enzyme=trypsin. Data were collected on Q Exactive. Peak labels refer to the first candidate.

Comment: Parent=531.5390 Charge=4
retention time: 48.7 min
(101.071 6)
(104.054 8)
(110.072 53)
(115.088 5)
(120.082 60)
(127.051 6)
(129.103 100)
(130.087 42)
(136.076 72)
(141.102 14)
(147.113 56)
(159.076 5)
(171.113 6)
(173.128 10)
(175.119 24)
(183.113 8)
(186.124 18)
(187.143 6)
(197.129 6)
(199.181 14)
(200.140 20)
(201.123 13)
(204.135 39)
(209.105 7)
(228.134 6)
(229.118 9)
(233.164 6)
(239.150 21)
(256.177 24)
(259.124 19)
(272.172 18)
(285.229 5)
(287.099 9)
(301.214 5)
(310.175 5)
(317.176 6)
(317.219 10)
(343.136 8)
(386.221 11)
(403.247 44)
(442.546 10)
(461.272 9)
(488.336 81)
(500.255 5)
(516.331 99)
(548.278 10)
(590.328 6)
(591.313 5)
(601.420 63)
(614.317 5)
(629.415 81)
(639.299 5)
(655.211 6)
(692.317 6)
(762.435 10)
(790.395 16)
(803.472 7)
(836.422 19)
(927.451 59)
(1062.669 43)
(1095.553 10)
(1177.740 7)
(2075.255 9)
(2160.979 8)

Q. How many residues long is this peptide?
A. The peptide is 20 residues long.

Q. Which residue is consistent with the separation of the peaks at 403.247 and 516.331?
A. The distance between the peaks is 113.084, which fits the residue mass of leucine or isoleucine (L/I), 113.084.

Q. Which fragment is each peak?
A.
110.072 Imm-H
120.082 Imm-F
129.103 y1-H2O
130.087 y1-NH3
147.113 y1
171.113 LG internal
173.128 SL-CO internal
183.113 SL-H2O internal
186.124 y2-H2O
201.123 SL internal
204.135 y2
209.105 AH internal
229.118 ID internal
239.150 b2-NH3
256.177 b2
287.099 DGN internal
317.219 y3
386.221 b3-NH3
403.247 b3
461.272 y5
488.336 a4
516.331 b4
548.278 y11++
590.328 b11-NH3++
601.420 a5
629.415 b5
790.395 y8
927.451 y9
1095.553 y11

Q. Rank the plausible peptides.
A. VRFIIIDGNPAHAEEGSLGK
Chance of being right: 0.99
Other candidates: none found